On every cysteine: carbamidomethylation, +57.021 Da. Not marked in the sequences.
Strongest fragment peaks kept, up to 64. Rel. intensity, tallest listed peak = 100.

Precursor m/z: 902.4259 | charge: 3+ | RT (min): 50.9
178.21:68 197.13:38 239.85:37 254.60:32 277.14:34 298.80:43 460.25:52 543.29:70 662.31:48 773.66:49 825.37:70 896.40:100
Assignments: 460.25 (y4), 662.31 (y6), 825.37 (y7), 896.40 (y8), 197.13 (int. PV)
Top hit: ASNQGIPVILDDQSDAGQAYSDAVDR, probability 60%
Precursor neutral mass: 2704.256 Da

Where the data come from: The digest was prepared with trypsin. Fragmentation was carried out by HCD, with Orbitrap Fusion Lumos as the instrument.